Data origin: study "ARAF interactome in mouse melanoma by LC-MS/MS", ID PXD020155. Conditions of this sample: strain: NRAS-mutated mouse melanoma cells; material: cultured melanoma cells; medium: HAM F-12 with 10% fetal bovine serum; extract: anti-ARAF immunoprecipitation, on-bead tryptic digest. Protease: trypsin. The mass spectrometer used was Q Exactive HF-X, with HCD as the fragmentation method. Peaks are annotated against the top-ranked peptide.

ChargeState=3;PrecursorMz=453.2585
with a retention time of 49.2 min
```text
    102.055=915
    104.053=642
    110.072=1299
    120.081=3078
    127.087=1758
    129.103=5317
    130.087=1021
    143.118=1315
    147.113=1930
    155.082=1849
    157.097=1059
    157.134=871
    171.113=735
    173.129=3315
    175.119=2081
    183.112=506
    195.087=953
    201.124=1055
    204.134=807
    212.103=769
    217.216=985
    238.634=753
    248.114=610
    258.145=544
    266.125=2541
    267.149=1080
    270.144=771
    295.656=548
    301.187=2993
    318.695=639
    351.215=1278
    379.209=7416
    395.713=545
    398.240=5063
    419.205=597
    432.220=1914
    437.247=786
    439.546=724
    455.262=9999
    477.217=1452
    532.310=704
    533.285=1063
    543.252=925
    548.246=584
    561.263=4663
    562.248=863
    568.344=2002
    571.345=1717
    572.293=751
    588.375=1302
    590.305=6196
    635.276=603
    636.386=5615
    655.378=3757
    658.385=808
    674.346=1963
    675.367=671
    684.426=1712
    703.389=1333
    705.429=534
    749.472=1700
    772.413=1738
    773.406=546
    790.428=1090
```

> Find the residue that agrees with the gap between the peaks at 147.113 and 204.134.
A gap of 57.021 fits glycine (G), residue mass 57.021.

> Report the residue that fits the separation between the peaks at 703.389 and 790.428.
Delta = 87.039; match: serine (S) (residue mass 87.032).

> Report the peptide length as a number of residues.
A total of 15 residues.

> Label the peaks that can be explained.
{"y5+": 455.26, "b4+": 379.21, "b7+": 590.31, "y1-H2O+": 129.10, "y4+": 398.24, "y7+": 655.38, "LS-CO internal": 173.13, "y3+": 301.19, "b3+": 266.13, "y6+": 568.34, "y1+": 147.11, "PG internal": 155.08, "PG-CO internal": 127.09, "b9-H2O+": 772.41, "b8+": 703.39, "GL-CO internal": 143.12, "immonium H": 110.07, "a4+": 351.22, "b9+": 790.43, "b6++": 267.15, "b6+": 533.29, "LS internal": 201.12, "y1-NH3+": 130.09, "b2+": 195.09, "y2+": 204.13, "PGG internal": 212.10, "b5++": 238.63, "b7-H2O+": 572.29, "GL internal": 171.11, "b3-H2O+": 248.11, "b7++": 295.66, "b9++": 395.71, "GLS internal": 258.15, "LS-H2O internal": 183.11}

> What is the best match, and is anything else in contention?
HGAIPGGLSIGPPGK - firm

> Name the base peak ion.
Ion: y5+. m/z: 455.262. Corresponds to the last 5 residues (GPPGK), charge 1+.

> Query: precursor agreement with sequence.
The expected m/z is 453.2577, making the error +1.7 ppm.